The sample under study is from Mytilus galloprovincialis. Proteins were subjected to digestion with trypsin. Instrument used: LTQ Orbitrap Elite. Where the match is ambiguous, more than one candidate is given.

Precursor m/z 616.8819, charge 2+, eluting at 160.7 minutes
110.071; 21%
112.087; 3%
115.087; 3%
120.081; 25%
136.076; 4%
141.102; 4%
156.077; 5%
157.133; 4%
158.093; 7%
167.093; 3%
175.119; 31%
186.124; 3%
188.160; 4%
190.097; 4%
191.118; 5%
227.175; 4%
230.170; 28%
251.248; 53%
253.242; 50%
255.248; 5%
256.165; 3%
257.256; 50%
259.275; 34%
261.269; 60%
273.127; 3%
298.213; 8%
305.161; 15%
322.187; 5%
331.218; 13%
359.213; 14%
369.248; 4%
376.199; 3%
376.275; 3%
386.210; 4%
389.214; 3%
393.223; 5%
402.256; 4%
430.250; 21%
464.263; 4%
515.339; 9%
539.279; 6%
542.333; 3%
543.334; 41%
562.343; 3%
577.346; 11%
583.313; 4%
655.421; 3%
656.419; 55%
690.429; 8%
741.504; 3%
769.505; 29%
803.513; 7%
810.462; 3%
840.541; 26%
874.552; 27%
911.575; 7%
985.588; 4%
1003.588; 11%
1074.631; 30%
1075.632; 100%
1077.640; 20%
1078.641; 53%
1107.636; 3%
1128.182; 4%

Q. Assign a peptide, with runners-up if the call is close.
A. (+229.16)-EAIILAAFR (0.99)

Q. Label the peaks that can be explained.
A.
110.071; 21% unassigned
112.087; 3% R-NH3 immonium
115.087; 3% unassigned
120.081; 25% F immonium
136.076; 4% unassigned
141.102; 4% unassigned
156.077; 5% unassigned
157.133; 4% unassigned
158.093; 7% y1-NH3
167.093; 3% unassigned
175.119; 31% y1
186.124; 3% unassigned
188.160; 4% unassigned
190.097; 4% unassigned
191.118; 5% unassigned
227.175; 4% unassigned
230.170; 28% cleaved tag
251.248; 53% unassigned
253.242; 50% unassigned
255.248; 5% unassigned
256.165; 3% int LAA
257.256; 50% unassigned
259.275; 34% unassigned
261.269; 60% unassigned
273.127; 3% unassigned
298.213; 8% int AII
305.161; 15% y2-NH3
322.187; 5% y2
331.218; 13% a1
359.213; 14% b1
369.248; 4% int ILAA
376.199; 3% y3-NH3
376.275; 3% unassigned
386.210; 4% unassigned
389.214; 3% unassigned
393.223; 5% y3
402.256; 4% unassigned
430.250; 21% b2
464.263; 4% y4
515.339; 9% a3
539.279; 6% unassigned
542.333; 3% unassigned
543.334; 41% b3
562.343; 3% unassigned
577.346; 11% y5
583.313; 4% unassigned
655.421; 3% unassigned
656.419; 55% b4
690.429; 8% y6
741.504; 3% a5
769.505; 29% b5
803.513; 7% y7
810.462; 3% unassigned
840.541; 26% b6
874.552; 27% y8
911.575; 7% b7
985.588; 4% unassigned
1003.588; 11% unassigned
1074.631; 30% unassigned
1075.632; 100% unassigned
1077.640; 20% unassigned
1078.641; 53% unassigned
1107.636; 3% unassigned
1128.182; 4% unassigned

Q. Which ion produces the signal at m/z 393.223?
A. Assignment for m/z 393.223: y3, i.e. the last 3 residues (AFR), charge 1+.